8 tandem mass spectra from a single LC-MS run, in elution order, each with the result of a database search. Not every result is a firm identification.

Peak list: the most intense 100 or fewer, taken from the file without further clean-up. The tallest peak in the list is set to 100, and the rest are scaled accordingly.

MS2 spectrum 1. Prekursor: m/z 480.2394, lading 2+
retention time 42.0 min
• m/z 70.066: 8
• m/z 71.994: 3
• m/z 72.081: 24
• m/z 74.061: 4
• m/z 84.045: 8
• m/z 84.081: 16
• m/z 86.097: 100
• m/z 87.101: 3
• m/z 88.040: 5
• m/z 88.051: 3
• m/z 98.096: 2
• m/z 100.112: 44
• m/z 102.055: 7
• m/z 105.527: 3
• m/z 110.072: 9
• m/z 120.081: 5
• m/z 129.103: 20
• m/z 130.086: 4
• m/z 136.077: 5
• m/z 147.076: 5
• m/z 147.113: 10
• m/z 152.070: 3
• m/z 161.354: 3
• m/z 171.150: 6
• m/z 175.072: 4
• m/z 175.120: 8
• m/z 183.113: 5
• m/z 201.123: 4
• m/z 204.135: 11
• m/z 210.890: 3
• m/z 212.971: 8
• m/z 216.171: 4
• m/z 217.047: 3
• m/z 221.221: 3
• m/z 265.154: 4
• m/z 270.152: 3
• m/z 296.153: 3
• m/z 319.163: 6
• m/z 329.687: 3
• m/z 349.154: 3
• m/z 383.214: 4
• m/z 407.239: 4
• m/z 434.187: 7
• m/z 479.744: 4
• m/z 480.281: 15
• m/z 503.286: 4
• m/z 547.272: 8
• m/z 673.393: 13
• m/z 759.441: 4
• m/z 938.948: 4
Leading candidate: no peptide assigned

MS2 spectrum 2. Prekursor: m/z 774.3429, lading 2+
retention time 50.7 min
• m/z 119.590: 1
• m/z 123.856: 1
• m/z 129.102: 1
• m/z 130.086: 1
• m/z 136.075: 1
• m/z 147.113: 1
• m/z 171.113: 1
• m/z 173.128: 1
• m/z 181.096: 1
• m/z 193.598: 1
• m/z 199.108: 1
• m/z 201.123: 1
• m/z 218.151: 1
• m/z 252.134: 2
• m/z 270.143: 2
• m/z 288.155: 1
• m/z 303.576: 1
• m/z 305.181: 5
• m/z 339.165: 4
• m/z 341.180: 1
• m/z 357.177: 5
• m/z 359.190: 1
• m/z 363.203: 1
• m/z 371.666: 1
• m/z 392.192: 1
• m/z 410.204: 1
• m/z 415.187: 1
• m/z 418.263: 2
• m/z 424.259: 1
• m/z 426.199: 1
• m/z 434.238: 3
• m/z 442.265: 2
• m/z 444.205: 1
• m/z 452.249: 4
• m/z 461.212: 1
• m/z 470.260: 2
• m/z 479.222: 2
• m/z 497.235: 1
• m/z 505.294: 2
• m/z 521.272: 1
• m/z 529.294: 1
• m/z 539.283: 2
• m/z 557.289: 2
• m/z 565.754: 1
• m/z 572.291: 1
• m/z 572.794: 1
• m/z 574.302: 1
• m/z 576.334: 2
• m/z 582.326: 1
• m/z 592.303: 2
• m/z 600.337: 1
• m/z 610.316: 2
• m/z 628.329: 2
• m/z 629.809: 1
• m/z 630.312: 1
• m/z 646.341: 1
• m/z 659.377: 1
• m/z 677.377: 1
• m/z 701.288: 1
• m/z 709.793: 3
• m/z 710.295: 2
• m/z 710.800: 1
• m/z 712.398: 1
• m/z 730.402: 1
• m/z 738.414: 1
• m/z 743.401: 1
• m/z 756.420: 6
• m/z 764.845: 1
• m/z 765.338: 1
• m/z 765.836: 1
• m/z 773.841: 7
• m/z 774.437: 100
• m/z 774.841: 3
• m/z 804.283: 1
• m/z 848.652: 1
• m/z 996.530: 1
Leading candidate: not identified

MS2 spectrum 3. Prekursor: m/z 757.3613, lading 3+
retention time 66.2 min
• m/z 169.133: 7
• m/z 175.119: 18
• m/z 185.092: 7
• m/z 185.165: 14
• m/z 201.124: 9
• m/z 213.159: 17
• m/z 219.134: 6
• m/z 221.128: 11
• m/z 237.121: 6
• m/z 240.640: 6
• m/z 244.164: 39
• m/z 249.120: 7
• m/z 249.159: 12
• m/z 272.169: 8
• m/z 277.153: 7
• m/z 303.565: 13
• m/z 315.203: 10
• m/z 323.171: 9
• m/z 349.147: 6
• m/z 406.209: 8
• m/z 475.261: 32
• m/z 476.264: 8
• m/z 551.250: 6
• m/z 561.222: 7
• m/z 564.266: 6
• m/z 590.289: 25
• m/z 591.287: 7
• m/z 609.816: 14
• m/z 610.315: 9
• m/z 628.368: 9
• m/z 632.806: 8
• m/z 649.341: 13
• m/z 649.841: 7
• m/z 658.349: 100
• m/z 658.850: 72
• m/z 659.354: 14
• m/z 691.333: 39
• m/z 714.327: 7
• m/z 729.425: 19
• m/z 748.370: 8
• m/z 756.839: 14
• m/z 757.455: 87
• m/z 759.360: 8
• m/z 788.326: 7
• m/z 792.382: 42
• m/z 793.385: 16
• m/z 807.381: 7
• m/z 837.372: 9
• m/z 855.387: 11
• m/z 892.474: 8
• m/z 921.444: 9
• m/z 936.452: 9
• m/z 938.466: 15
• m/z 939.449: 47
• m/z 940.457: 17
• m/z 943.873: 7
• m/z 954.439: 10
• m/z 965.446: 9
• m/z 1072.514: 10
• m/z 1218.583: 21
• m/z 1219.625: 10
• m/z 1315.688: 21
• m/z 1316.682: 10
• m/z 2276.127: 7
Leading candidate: none found
Some peaks fit a peptide that may have been co-isolated: LYTEGYQVPPGATYTAIEAPK [z=3] - 244.164: y2; 277.153: b2; 315.203: y3; 564.266: b5; 628.368: y6; 855.387: b7; 892.474: y8; 1315.688: y13

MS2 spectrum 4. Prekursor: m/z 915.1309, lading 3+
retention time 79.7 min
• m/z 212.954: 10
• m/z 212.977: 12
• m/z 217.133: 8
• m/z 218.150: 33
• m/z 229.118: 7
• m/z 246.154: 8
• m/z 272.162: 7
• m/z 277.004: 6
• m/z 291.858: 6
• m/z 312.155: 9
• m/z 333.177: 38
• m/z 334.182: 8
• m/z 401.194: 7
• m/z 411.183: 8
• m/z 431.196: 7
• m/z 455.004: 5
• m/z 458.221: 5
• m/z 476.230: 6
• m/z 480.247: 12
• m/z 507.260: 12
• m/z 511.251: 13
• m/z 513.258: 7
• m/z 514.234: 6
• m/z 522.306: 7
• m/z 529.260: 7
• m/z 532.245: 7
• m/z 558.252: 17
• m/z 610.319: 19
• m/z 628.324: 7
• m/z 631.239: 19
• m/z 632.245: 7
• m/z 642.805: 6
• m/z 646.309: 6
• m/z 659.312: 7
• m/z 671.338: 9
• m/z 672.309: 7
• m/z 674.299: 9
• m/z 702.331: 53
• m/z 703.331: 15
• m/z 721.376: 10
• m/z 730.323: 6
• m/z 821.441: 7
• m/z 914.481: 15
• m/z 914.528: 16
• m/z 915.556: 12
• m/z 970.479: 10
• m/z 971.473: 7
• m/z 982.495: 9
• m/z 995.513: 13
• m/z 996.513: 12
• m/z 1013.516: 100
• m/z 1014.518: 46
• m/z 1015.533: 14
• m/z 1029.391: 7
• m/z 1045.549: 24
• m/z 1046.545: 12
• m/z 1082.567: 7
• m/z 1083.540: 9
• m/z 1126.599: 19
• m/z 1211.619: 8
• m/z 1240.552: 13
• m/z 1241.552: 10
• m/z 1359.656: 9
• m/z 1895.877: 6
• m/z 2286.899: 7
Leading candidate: none found

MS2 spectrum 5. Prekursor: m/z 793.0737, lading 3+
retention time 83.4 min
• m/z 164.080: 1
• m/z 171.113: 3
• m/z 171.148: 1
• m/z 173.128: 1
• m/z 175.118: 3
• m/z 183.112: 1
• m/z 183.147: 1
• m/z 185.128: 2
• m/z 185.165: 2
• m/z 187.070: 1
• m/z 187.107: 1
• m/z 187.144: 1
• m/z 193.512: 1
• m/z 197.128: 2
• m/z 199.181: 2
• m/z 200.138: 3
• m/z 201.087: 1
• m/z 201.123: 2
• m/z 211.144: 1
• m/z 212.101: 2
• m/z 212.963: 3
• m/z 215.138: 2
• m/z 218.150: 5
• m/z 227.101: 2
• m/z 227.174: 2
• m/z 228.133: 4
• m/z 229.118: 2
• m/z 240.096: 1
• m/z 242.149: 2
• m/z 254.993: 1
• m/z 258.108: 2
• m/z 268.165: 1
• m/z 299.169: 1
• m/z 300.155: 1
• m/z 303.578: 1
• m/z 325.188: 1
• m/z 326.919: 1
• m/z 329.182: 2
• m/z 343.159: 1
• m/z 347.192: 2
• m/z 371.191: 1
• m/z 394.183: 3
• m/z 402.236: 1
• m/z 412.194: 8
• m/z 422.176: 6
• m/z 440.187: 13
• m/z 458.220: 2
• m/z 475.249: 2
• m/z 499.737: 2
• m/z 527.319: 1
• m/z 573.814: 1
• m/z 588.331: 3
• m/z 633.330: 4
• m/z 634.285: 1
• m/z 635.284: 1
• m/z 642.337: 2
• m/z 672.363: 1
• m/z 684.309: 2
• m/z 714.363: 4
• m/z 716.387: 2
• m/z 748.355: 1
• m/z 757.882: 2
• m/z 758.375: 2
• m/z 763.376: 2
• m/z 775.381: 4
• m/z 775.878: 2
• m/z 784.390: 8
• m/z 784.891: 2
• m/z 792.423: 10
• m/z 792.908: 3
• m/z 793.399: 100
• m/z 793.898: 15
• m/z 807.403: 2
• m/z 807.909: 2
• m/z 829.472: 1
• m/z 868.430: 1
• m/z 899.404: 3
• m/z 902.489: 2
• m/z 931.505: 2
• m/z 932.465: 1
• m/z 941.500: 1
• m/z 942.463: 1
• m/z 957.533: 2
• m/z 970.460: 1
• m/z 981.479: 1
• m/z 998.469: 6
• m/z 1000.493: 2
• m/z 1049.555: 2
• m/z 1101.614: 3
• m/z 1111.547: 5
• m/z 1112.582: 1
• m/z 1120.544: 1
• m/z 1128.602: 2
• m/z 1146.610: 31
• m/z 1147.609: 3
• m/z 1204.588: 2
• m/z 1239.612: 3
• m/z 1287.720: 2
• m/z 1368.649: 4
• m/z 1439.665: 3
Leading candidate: no confident match

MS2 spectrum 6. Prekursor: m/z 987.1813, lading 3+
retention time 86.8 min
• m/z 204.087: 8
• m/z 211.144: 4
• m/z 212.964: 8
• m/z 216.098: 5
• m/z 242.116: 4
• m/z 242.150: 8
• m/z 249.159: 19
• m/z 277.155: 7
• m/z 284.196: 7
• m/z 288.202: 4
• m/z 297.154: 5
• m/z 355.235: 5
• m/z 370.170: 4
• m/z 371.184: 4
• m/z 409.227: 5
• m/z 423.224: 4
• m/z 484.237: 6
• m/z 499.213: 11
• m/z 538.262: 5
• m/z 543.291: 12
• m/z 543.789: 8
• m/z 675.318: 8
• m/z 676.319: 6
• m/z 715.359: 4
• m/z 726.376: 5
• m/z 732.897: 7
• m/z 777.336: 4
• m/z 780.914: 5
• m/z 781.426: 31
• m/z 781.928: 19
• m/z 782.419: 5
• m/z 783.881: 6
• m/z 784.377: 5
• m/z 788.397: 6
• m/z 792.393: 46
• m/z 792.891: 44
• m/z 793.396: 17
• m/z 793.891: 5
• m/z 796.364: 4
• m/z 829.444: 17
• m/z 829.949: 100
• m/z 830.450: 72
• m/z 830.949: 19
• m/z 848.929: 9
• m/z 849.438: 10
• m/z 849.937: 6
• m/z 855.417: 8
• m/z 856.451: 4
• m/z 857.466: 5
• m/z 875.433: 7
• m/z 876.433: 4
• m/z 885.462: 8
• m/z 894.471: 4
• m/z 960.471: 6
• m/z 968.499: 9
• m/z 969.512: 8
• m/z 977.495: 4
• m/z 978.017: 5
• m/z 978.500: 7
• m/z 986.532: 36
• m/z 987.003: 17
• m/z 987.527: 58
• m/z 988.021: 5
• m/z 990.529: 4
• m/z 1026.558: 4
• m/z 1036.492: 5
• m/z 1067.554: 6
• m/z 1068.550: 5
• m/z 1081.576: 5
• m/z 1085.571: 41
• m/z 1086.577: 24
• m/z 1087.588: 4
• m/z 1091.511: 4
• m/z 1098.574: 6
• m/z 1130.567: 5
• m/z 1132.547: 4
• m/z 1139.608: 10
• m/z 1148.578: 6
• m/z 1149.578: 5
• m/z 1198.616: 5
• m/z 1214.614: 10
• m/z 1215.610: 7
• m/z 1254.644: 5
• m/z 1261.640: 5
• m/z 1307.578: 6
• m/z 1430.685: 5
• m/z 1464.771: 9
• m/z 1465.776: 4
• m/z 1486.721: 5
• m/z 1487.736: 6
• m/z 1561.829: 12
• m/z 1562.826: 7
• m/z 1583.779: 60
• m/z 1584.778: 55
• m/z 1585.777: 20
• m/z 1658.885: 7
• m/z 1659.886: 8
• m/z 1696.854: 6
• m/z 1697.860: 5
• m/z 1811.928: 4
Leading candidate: no reliable match

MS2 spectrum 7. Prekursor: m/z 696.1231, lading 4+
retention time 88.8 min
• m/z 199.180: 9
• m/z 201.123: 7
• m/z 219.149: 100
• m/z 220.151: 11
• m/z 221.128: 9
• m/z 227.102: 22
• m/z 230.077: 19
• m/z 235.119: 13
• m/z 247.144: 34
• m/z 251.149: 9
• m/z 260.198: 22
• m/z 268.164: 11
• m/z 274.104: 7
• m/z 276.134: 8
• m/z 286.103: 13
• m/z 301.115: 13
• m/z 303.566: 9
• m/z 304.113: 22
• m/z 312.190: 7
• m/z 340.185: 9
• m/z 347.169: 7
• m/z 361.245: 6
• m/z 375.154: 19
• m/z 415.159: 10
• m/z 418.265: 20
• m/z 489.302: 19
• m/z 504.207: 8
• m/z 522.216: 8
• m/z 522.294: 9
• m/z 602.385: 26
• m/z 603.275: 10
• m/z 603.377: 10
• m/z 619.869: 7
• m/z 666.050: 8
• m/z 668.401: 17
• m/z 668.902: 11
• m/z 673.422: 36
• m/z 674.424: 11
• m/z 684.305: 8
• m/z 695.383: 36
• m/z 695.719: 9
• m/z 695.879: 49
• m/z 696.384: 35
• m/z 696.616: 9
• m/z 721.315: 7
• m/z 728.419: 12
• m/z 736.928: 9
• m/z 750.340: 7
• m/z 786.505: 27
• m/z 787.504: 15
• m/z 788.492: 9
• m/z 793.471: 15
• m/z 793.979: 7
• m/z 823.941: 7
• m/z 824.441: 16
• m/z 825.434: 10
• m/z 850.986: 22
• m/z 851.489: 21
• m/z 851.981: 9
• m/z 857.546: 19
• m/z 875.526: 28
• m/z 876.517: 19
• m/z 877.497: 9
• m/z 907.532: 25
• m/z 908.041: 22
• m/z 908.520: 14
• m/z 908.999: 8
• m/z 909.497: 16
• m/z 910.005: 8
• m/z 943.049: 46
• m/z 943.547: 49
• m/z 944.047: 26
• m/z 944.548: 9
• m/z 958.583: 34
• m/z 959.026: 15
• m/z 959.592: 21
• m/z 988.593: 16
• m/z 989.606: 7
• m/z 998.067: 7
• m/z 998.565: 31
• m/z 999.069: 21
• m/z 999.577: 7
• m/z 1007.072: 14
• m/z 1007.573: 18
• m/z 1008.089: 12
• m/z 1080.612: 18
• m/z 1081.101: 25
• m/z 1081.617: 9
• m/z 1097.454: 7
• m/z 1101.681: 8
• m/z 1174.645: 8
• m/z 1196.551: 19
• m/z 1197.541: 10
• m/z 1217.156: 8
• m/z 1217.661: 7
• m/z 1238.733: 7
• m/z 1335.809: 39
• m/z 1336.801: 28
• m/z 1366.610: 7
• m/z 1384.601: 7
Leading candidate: no confident match
Some peaks fit a peptide that may have been co-isolated: NDANPETHAFVTSPEIVTALAIAGTLK [z=4] - 230.077: b2; 260.198: y2; 301.115: b3; 361.245: y3; 415.159: b4; 418.265: y4; 489.302: y5; 602.385: y6; 673.422: y7; 786.505: y8; 857.546: y9

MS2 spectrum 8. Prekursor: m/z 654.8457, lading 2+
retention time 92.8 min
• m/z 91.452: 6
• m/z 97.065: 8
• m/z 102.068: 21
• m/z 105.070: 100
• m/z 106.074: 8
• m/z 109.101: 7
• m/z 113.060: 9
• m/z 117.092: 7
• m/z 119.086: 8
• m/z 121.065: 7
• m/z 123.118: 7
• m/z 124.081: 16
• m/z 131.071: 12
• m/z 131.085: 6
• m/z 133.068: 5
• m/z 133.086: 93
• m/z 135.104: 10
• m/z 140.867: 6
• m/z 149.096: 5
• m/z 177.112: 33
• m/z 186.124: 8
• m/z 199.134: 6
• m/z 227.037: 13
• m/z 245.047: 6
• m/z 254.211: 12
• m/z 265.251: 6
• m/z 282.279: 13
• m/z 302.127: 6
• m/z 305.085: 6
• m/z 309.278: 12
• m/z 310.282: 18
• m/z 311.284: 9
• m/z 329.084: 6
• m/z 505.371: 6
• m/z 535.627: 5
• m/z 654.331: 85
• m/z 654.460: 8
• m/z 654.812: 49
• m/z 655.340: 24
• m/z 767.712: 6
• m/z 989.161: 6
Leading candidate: unassigned

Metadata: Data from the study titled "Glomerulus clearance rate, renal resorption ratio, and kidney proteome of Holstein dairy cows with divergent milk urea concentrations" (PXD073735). The sample was prepared from Bos taurus. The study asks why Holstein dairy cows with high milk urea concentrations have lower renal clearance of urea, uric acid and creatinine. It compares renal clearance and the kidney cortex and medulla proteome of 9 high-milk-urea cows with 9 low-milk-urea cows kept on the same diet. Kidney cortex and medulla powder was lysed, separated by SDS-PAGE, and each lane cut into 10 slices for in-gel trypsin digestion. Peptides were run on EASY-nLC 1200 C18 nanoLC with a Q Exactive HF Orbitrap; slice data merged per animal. Conditions of this sample: strain: German Holstein; material: kidney cortex and medulla; medium: total mixed ration, 15% crude protein. The peptides result from digestion with trypsin. The experiment used Q Exactive HF as its mass spectrometer.